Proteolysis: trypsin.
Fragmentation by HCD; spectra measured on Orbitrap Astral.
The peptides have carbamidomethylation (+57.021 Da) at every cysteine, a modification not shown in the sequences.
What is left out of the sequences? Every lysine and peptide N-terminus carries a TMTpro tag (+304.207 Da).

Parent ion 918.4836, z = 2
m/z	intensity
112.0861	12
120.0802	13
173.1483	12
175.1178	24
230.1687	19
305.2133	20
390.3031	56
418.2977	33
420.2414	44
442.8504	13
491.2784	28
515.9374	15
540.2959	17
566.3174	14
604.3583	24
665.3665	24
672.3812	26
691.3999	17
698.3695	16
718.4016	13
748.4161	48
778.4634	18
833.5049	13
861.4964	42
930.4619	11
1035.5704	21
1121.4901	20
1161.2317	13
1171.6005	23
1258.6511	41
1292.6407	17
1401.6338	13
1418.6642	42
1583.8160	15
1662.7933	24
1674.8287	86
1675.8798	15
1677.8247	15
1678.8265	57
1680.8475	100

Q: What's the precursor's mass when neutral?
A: First m/z − 1.00728, then × 2: 1834.953 Da.

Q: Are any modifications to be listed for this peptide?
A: None.

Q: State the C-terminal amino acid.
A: It is arginine (R).

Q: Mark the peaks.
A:
mz,ion
112.09,immonium R-NH3
175.12,y1
305.21,tag ion
390.30,a1
418.30,b1
665.37,b3
672.38,y5
930.46,y7
1171.60,y9
1258.65,y10
1292.64,b8
1401.63,y11-NH3
1418.66,y11

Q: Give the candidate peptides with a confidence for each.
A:
- ICSLQEEQQQLR: confident, 99%

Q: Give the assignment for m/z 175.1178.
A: For m/z 175.1178, the assignment is y1: the last residue (R), charge 1+.

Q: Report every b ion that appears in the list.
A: b1, b3 and b8.

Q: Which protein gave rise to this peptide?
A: RUN and FYVE domain-containing protein 1 (RUFY1, Q96T51), residues 350 to 361.

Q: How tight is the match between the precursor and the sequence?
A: Compared with the calculated m/z (918.4839), the error amounts to -0.3 ppm.